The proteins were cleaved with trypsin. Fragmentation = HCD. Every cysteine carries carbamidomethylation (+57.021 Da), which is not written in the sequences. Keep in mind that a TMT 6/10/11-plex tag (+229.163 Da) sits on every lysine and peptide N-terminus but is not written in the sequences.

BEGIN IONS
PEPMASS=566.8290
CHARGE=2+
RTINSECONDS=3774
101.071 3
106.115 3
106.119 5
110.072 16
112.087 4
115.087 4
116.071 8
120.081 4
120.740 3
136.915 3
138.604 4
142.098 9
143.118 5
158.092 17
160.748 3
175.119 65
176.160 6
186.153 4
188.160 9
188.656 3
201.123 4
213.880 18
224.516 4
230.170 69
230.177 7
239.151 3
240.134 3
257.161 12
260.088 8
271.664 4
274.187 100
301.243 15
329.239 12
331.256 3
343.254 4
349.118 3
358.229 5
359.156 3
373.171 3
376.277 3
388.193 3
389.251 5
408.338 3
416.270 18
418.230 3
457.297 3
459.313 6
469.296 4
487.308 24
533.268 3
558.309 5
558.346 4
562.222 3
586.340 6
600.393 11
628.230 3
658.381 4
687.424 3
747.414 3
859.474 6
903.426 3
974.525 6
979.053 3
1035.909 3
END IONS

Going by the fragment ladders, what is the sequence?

The precursor at m/z 566.8290, charge 2+, has a neutral mass of 1131.643 Da.

y fragments, read from the C-terminus, starting with one water and one proton (19.018):
y1 175.119: +156.101 = R
y2 274.187: +99.068 = V
y(n) 533.268: +259.081 = a mass that would fit C(+57.02) + V, or M + Q
Last y -> MH+ (whole peptide): 599.38 = residues left unassigned

b series | from N-terminus | start H+ (1.007):
b1 329.239: +328.232 = V with the terminal +229.16
b2 416.270: +87.031 = S
b3 487.308: +71.038 = A
b4 600.393: +113.085 = L/I
b5 687.424: +87.031 = S
b7 859.474: +172.050 = a mass that would fit D + G
Final b -> MH+ less water: 255.17 = a mass that would fit R + V

Putting the steps together: VSALS[172.050]VR. This is not a full sequence. L stands for leucine or isoleucine, which have the same mass.

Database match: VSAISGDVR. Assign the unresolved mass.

Gap 172.050 -> GD (172.048)
The peptide's calculated mass is 1131.645 Da.

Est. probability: 0.99
Explained peaks:
112.087	imm. R-NH3
158.092	y1-NH3
175.119	y1
201.123	int IS
230.170	whole tag
257.161	y2-NH3
260.088	int SGD
274.187	y2
301.243	a1
329.239	b1
359.156	int SGDV
373.171	int ISGD
416.270	b2
459.313	a3
469.296	b3-H2O
487.308	b3
533.268	y5
600.393	b4
687.424	b5
859.474	b7